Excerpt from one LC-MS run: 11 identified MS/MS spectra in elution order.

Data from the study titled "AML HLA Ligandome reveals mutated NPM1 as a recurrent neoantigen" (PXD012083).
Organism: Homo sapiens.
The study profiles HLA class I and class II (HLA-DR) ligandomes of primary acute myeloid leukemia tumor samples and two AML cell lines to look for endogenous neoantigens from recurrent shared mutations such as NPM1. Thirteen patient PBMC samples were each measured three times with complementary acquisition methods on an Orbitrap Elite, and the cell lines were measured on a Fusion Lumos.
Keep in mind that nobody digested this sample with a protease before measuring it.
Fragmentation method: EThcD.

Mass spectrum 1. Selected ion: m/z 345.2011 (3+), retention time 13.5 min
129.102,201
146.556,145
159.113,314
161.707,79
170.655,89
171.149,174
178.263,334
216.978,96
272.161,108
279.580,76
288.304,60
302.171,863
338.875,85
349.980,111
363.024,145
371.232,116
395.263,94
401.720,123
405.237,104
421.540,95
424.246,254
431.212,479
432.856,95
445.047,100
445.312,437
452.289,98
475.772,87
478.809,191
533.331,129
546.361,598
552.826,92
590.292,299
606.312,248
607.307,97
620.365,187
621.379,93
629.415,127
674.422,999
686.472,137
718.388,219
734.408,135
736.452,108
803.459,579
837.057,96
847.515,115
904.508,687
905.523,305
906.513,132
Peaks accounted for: 129.102 = y(1)-H2O, 159.113 = a(2), 424.246 = y(7)++, 445.312 = c(4), 546.361 = c(5), 590.292 = z(5), 606.312 = y(5), 674.422 = c(6), 718.388 = z(6), 734.408 = y(6), 803.459 = c(7), 904.508 = c(8)
Likeliest peptide: SVIKTQETK [firm]

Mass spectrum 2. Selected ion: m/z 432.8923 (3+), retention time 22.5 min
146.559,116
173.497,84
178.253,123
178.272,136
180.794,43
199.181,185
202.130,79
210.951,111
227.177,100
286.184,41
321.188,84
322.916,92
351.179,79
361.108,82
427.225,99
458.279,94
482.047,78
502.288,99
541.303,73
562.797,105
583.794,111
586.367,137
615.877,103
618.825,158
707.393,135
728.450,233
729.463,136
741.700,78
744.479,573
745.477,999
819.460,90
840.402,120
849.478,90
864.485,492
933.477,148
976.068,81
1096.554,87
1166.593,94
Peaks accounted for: 202.130 = z(2), 458.279 = c(4), 583.794 = z(10)++, 586.367 = c(5), 840.402 = z(7), 933.477 = c(8), 1096.554 = c(9), 1166.593 = z(10)
Likeliest peptide: NTPKKMTDYAK [firm]

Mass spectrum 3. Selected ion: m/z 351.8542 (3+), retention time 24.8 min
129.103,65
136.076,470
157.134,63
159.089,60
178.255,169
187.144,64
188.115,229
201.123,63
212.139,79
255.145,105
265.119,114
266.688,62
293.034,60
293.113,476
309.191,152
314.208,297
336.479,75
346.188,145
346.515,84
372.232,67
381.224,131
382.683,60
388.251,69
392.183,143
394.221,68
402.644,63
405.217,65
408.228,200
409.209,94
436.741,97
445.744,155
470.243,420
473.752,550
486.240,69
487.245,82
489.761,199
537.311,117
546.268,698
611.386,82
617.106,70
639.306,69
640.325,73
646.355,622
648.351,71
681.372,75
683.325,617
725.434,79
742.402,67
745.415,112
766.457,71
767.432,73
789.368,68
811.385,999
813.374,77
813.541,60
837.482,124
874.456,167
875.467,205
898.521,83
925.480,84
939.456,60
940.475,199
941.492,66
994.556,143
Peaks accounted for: 136.076 = imm Y, 265.119 = b(4)++, 293.113 = b(2), 372.232 = z(3), 381.224 = y(6)++, 388.251 = y(3), 392.183 = b(3), 394.221 = int HQK, 409.209 = c(3), 436.741 = y(7)-H2O++, 445.744 = y(7)++, 470.243 = c(7)++, 546.268 = c(4), 646.355 = z(5), 683.325 = c(5), 745.415 = z(6), 811.385 = c(6), 874.456 = z(7), 875.467 = z(7)+H
Likeliest peptide: YEVHHQKL [firm]

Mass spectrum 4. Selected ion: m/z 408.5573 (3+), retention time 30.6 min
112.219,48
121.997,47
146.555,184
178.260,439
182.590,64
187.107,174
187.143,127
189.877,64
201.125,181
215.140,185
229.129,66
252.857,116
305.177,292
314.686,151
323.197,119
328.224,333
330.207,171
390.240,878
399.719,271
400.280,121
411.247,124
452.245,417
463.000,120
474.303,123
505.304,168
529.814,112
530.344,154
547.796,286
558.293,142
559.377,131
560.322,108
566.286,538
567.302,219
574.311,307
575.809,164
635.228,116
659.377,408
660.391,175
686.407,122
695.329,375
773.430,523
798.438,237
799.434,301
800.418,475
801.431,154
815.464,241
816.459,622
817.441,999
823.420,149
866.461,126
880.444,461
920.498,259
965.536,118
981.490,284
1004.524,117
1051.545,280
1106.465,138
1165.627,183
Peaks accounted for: 201.125 = y(4)-NH3++, 305.177 = c(2), 452.245 = c(3), 530.344 = z(5), 547.796 = c(9)++, 566.286 = c(4), 659.377 = z(6), 660.391 = z(6)+H, 695.329 = c(5), 773.430 = z(7), 823.420 = c(6), 880.444 = c(7), 920.498 = z(8), 981.490 = c(8), 1051.545 = z(9)
Likeliest peptide: RMFNEKGTLK [firm]

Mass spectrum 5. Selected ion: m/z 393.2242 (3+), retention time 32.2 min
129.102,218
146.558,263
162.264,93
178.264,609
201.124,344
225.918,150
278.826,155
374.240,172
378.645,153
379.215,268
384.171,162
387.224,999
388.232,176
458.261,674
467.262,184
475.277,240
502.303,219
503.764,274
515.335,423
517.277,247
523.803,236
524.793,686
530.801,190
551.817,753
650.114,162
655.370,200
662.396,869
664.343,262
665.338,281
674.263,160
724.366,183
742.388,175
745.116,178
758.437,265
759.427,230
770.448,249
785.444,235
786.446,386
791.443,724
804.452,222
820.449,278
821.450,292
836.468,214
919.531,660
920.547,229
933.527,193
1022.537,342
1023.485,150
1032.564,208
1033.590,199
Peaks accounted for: 129.102 = y(1)-H2O, 201.124 = a(2), 387.224 = parent-H2O+++, 388.232 = z(3), 467.262 = z(7)++, 475.277 = y(7)++, 515.335 = c(4), 517.277 = z(4), 524.793 = c(8)++, 662.396 = c(5), 664.343 = z(5), 791.443 = c(6), 820.449 = z(6), 821.450 = z(6)+H, 836.468 = y(6), 919.531 = c(7), 933.527 = z(7)
Likeliest peptide: EVIRFEKEK [firm]

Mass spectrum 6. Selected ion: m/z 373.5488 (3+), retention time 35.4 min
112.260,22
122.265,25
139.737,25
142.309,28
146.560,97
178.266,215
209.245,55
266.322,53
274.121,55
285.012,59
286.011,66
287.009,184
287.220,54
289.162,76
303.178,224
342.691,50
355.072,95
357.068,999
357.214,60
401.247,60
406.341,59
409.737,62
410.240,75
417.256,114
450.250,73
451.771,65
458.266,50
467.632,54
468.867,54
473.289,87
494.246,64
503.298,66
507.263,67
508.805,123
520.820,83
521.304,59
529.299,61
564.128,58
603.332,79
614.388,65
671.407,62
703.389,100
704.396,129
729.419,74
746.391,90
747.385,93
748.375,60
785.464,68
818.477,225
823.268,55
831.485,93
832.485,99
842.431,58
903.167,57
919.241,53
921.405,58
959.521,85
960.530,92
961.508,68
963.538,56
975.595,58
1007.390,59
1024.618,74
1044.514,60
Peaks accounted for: 289.162 = c(2), 417.256 = c(3), 473.289 = c(7)++, 508.805 = c(8)++, 603.332 = c(4), 703.389 = z(6), 704.396 = z(6)+H, 831.485 = z(7), 832.485 = c(6)
Likeliest peptide: DRKWTKIAT [firm]

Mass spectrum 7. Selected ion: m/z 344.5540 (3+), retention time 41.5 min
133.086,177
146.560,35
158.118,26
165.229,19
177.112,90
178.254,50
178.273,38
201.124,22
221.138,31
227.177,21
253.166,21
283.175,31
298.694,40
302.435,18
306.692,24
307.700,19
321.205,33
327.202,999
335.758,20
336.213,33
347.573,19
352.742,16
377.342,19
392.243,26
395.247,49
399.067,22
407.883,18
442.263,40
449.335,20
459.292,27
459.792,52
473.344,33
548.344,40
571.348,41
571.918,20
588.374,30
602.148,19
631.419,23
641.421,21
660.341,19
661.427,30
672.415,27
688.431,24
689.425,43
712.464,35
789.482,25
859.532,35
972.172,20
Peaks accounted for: 321.205 = c(2), 392.243 = c(3), 395.247 = c(6)++, 442.263 = b(7)-NH3++, 459.292 = c(7)++, 548.344 = c(4), 641.421 = z(5), 661.427 = c(5), 712.464 = z(6), 789.482 = c(6), 859.532 = z(7)
Likeliest peptide: RFARLQKL [good]

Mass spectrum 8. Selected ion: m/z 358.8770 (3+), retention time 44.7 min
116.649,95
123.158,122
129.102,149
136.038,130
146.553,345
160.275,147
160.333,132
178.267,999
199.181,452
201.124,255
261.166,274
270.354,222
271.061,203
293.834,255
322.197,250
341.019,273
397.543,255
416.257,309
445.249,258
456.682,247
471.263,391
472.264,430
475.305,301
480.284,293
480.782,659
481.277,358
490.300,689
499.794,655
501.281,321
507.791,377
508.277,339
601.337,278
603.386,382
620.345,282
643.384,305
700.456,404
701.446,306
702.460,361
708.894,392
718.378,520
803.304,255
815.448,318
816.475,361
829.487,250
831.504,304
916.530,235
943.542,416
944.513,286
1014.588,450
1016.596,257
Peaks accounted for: 261.166 = c(2), 416.257 = c(7)++, 472.264 = b(8)++, 475.305 = c(4), 480.782 = c(8)++, 601.337 = z(5), 603.386 = c(5), 702.460 = c(6), 815.448 = z(7), 816.475 = z(7)+H, 831.504 = c(7)
Likeliest peptide: SRLTKVEEL [firm]

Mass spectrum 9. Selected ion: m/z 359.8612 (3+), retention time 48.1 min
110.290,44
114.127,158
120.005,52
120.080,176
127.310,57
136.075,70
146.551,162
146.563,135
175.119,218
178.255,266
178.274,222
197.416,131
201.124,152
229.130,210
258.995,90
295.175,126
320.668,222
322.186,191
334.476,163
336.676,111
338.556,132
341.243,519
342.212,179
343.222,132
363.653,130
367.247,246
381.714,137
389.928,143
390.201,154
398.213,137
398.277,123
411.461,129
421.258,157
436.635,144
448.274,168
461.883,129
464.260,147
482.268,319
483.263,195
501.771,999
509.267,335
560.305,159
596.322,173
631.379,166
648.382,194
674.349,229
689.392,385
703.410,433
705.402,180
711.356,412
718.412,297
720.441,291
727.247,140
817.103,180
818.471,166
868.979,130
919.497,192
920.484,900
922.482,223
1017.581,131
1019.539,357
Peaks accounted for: 120.080 = imm F, 175.119 = y(1), 322.186 = y(2), 390.201 = c(3), 421.258 = y(3), 560.305 = c(5), 648.382 = y(5), 674.349 = c(6), 689.392 = z(6), 705.402 = y(6), 920.484 = c(8)
Likeliest peptide: EDKGINVFR [firm]

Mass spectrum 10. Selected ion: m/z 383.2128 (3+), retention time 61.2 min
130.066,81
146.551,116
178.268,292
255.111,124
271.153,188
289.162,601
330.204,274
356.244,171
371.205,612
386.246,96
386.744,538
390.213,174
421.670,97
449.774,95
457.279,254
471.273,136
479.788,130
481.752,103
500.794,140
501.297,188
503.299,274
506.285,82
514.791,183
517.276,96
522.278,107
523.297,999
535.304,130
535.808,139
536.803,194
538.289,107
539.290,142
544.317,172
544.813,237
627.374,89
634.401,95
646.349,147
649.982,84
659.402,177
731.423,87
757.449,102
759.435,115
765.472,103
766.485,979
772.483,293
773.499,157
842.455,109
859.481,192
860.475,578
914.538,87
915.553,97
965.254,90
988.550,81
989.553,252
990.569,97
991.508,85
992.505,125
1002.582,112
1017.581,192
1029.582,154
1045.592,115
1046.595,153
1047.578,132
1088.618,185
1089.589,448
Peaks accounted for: 255.111 = b(2)-NH3, 289.162 = c(2), 330.204 = c(5)++, 386.744 = c(6)++, 390.213 = c(3), 471.273 = b(7)++, 479.788 = c(7)++, 503.299 = c(4), 506.285 = b(8)-NH3++, 514.791 = b(8)++, 523.297 = c(8)++, 646.349 = z(5), 659.402 = c(5), 757.449 = y(6)-H2O, 759.435 = z(6), 772.483 = c(6), 859.481 = y(7)-NH3, 860.475 = z(7), 1045.592 = c(8)
Likeliest peptide: DRTIRIWST [firm]

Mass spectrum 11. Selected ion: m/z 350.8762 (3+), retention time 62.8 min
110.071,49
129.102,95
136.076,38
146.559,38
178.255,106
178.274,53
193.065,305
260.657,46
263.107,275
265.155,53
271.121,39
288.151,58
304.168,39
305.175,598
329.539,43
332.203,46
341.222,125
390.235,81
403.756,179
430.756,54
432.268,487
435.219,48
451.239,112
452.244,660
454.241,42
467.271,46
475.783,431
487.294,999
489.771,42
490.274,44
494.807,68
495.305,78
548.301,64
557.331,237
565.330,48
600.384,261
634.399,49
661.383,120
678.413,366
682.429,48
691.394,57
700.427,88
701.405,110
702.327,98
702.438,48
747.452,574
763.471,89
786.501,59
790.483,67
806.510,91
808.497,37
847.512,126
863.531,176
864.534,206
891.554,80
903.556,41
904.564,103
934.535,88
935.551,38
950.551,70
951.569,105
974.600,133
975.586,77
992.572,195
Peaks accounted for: 271.121 = b(2)-NH3, 288.151 = b(2), 304.168 = c(2)-H, 305.175 = c(2), 390.235 = y(4), 403.756 = c(6)++, 432.268 = c(7)++, 435.219 = b(3), 451.239 = c(3)-H, 452.244 = c(3), 467.271 = b(8)++, 475.783 = c(8)++, 487.294 = z(5), 548.301 = b(4), 565.330 = c(4), 600.384 = z(6), 661.383 = b(5), 678.413 = c(5), 747.452 = z(7), 763.471 = y(7), 806.510 = c(6), 863.531 = c(7), 903.556 = z(8), 904.564 = z(8)+H, 950.551 = c(8)
Likeliest peptide: MRFLIKGSV [firm]